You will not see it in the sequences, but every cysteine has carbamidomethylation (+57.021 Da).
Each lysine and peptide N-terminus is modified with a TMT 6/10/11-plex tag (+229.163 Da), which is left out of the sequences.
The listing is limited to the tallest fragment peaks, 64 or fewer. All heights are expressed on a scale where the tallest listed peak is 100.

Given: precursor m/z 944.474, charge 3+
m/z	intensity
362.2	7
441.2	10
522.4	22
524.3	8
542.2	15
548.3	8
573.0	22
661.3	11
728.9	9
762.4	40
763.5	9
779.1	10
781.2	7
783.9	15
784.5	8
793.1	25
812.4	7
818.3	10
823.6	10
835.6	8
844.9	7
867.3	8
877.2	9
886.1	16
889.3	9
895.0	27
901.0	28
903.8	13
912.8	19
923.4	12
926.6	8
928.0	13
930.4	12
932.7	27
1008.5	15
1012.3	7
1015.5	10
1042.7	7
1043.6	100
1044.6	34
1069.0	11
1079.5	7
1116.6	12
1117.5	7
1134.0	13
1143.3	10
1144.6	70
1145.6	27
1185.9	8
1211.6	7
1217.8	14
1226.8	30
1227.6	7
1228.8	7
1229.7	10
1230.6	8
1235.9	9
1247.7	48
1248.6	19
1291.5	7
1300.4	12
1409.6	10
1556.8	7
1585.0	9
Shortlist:
1. DSTQTPAITPQSQPAATNSSASVETL (confidence 90%)
PTMs: only the fixed ones
Chemical formula: C115[13C]4H196N31[15N]O47
Calculated mass: 2830.4035 Da
Share of listed intensity explained: 62%
Source protein: Carnitine O-palmitoyltransferase 2, mitochondrial (Cpt2, P18886)
Protein positions: 390-415
Species: Rattus norvegicus
Fragment matches: 1043.6 = b8; 1144.6 = b9; 1247.7 = y13; 762.4 = b5; 1044.6 = b8 isotope; 1226.8 = b23-H2O++; 1145.6 = b9 isotope; 793.1 = b13++; 522.4 = b8++; 573.0 = b9++; 1248.6 = y13 isotope; 912.8 = b16++; 1008.5 = y10; 783.9 = b13-H2O++; 903.8 = b16-H2O++; 1116.6 = a9; 930.4 = b7; 1300.4 = b24++; 661.3 = b4; 1229.7 = y13-H2O; 877.2 = b15++; 763.5 = b5 isotope; 728.9 = b12++; 1235.9 = b23++; 835.6 = y17-H2O++; 548.3 = y5; 362.2 = y3; 1079.5 = y11

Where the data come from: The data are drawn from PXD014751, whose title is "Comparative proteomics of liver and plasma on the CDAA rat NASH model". The biological source of the sample is Rattus norvegicus. Experimental condition: strain: Han Wistar (RjHan:WI); time: 12 weeks on diet; diet: CDAA and CSAA animals mixed in one TMT plex. Protease: trypsin. For these measurements the instrument was Orbitrap Fusion Lumos and fragmentation was done by CID. Fragment m/z values are accurate only to about 0.5.